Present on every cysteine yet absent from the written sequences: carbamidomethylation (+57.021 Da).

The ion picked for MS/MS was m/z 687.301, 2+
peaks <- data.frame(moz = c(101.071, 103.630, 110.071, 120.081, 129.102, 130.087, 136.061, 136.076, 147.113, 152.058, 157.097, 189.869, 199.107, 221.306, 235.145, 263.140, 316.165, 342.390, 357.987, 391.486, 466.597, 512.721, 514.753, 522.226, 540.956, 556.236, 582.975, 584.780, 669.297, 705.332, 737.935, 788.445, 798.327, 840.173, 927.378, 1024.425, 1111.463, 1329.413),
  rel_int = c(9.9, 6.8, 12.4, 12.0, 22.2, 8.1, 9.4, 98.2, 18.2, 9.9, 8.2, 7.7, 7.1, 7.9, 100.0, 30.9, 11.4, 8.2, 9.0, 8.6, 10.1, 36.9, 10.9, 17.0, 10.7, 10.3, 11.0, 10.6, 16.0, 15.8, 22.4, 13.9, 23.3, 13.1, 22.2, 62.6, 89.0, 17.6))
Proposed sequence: YVSPEEFDEMK
Certainty: 0.99
PTMs: none | Monoisotopic mass: 1372.5857 Da | Share of listed intensity explained: 69% | Precursor neutral mass: 1372.587 Da
Assigned peaks: imm(F) (120.081), y1-18 (129.102), y1-17 (130.087), imm(Y) (136.076), y1 (147.113), a2 (235.145), b2 (263.140), y8^2 (512.721), y4 (522.226), y9^2 (556.236), y5 (669.297), y6 (798.327), y7 (927.378), y8 (1024.425), y9 (1111.463)

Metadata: Source organism: Salmonella enterica subsp. enterica serovar Typhimurium str. 14028S. The sample: strain: 14028s (NCTC 12023); genotype: wild type; material: whole cell lysate; treatment: growth temperature 20 °C; medium: LB medium. The digest was prepared with trypsin. Instrument used: Q Exactive.